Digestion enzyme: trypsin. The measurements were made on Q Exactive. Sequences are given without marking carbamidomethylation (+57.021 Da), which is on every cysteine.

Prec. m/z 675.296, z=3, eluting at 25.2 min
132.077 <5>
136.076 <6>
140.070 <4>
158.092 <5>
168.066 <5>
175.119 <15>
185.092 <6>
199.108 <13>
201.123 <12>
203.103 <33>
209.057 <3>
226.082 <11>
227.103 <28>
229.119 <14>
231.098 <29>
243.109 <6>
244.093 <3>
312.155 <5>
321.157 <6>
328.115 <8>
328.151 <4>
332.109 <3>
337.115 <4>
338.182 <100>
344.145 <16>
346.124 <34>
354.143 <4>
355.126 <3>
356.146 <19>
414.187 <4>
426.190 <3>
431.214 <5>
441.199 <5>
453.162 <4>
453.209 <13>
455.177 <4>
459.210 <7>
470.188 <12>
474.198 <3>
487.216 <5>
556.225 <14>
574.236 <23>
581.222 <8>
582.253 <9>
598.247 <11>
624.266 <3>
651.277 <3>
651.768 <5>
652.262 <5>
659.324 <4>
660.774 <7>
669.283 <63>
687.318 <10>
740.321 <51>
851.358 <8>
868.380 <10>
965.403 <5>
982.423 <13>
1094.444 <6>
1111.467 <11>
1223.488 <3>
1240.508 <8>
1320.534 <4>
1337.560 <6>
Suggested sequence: TEDLDLPEENQASEDYR
Est. probability: 99%
Calculated monoisotopic mass: 2022.8654 Da | Matched intensity: 87% | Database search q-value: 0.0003 | Order not fixed by the main ion series: T1-E2
Peaks accounted for: immonium Y 136.08, y1-NH3 158.09, y1 175.12, int(PE-CO) 199.11, int(DL-CO) 201.12, a2 203.10, int(EN-H2O) 226.08, int(PE) 227.10, int(DL) 229.12, b2 231.10, int(NQ) 243.11, int(EN) 244.09, y2-NH3 321.16, b3-H2O 328.12, int(SED) 332.11, y2 338.18, int(DLD) 344.15, b3 346.12, int(PEE) 356.15, a4 431.21, b4-H2O 441.20, y3 453.21, b4 459.21, int(PEEN) 470.19, b5 574.24, y4 582.25, int(PEENQ) 598.25, y5-H2O 651.28, y5-NH3 652.26, a6 659.32, y11-NH3^2 660.77, y5 669.28, b6 687.32, y6 740.32, y7-NH3 851.36, y7 868.38, y8-NH3 965.40, y8 982.42, y9-NH3 1094.44, y9 1111.47, y10-NH3 1223.49, y10 1240.51, y11-NH3 1320.53, y11 1337.56